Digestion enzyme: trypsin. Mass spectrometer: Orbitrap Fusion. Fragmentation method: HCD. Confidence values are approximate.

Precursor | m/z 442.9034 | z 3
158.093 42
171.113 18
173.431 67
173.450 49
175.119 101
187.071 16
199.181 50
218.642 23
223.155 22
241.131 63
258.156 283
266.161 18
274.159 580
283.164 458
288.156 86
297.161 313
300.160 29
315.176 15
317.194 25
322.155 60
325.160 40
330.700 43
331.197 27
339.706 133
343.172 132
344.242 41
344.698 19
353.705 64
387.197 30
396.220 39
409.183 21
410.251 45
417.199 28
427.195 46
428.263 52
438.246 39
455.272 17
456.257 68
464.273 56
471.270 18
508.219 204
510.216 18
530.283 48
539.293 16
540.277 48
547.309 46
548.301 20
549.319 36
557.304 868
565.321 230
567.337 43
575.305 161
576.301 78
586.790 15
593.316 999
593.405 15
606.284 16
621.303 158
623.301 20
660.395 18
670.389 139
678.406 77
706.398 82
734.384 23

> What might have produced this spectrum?
EGRIHILGEM(+15.99)R
Probability correct: 99%

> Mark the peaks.
y1-NH3 158.093, int LG 171.113, y1 175.119, b2 187.071, y2-CH4SO 258.156, b5-H2O++ 288.156, b5++ 297.161, a3 315.176, y2 322.155, b3-H2O 325.160, b3 343.172, b6-H2O++ 344.698, b6++ 353.705, y3-CH4SO 387.197, a4 428.263, b4-H2O 438.246, b4 456.257, int GRIH 464.273, y4 508.219, y5-CH4SO 557.304, a5 565.321, b5-H2O 575.305, b5 593.316, y5 621.303, y6-CH4SO 670.389, a6 678.406, b6 706.398, y6 734.384

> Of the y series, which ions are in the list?
y1, y2, y4, y5 and y6.

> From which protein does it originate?
Polyribonucleotide nucleotidyltransferase (pnp, Q18BI4), residues 530 to 540.

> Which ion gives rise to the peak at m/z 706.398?
Assignment for m/z 706.398: b6, i.e. the first 6 residues (EGRIHI), charge 1+.